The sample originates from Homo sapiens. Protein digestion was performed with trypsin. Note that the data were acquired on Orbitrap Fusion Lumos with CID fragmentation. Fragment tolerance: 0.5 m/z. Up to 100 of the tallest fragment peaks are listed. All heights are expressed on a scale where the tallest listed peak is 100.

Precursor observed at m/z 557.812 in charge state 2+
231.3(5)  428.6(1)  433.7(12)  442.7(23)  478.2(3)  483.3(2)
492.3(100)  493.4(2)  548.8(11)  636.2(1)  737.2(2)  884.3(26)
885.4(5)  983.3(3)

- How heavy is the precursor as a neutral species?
  With 1.00728 as the proton mass, (m/z − 1.00728) × 2 = 1113.609 Da.

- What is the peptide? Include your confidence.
  [TMT6plex]-FMQTFVL
P(correct): 0.99

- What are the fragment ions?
  884.3,b5
548.8,prec-H2O 2+
885.4,b5 isotope
983.3,b6
737.2,b4
636.2,b3

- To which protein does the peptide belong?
  Ras GTPase-activating protein-binding protein 1 (G3BP1, Q13283), residues 108 to 114; number of other genes with the same peptide: 1.